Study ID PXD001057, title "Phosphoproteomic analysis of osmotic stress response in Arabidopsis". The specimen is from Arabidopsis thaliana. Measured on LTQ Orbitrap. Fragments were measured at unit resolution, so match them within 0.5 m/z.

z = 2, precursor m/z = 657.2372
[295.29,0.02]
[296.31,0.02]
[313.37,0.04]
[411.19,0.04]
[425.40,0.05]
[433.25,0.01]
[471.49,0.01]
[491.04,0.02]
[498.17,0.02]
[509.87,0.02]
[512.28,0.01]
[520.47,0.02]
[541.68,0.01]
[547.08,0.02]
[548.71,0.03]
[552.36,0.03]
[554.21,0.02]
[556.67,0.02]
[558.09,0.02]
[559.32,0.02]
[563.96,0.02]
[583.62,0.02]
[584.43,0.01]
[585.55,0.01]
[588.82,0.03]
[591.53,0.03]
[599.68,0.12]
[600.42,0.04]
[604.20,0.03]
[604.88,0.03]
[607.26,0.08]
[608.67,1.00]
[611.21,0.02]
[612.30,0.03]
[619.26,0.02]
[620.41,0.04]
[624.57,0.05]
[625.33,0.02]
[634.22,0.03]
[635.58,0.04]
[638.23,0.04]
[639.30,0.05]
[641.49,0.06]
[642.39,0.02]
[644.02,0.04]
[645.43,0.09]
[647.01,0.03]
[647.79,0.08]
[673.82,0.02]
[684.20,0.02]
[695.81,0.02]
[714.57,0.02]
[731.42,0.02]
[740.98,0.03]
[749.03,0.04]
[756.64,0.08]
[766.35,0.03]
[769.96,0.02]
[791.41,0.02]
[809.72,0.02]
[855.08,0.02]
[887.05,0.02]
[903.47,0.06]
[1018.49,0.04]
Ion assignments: y3+ +YSR = 425.40 | y5+ +SE = 641.49 | y7+ +FD = 903.47 | y8+ +D = 1018.49 | b3+ +S(ph)QD = 411.19 | b3-H3PO4+ = 313.37 | b7-H3PO4+ = 791.41 | a5+ = 645.43 | prec-H3PO4++ = 608.67 | prec-H2O++ = 647.79 | y5+ isotope = 642.39
ID: S(ph)QDFDSEYSR
Match confidence: 0.99
Modified residues: phosphorylation on S1; Chemical formula: C51H73N14O25P; Matched intensity: 50%; Backbone bonds with an ion: 4 of 9; From protein: Protein PSK SIMULATOR 3 (PSI3, P0DO24); Residues whose order the peaks leave open: S1-Q2, F4-D5, S6-E7, Y8-R10